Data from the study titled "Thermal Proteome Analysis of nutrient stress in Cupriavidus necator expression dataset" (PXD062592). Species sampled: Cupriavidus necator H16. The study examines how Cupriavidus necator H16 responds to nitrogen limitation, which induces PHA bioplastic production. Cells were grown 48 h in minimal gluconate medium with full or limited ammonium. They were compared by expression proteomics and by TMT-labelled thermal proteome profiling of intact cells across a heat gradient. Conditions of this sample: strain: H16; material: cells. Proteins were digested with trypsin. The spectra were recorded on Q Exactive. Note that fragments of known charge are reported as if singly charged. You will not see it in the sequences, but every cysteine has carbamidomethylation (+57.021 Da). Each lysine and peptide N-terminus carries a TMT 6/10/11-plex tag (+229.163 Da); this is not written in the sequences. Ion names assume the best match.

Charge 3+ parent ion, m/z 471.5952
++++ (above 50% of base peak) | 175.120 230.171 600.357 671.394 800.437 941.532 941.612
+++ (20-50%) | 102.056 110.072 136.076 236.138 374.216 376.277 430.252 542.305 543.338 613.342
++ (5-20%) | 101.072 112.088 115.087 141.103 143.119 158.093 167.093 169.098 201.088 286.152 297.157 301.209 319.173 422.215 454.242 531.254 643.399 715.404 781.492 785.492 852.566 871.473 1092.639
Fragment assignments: 175.120 -> y1 +R; 374.216 -> y3 +AQ; 236.138 -> y4²⁺ +P; 542.305 -> y5 +A; 613.342 -> y6 +A; 301.209 -> b1 +A; 430.252 -> b2 +E; 543.338 -> b3 +L; 600.357 -> b4 +G; 671.394 -> b5 +A; 800.437 -> b6 +E; 871.473 -> b7 +A; 158.093 -> y1-NH3; 286.152 -> y2-NH3; 454.242 -> y4-NH3; 643.399 -> a5; 141.103 -> internal AP-CO; 169.098 -> internal AP; 201.088 -> internal AE; 297.157 -> internal PAQ; 101.072 -> imm. Q; 102.056 -> imm. E; 112.088 -> imm. R-NH3; 230.171 -> cleaved tag
Putative IDs: {"AELGAEAAPAQR": "secure, 99%"}
Modifications: only the fixed ones; Molecular formula: C57[13C]4H102N17[15N]O20; Precursor error: +1.1 ppm; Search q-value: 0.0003; Taxon: Cupriavidus necator; Precursor neutral mass: 1411.764 Da; Termini: one end was not made by the enzyme; Order taken from the database: A10-Q11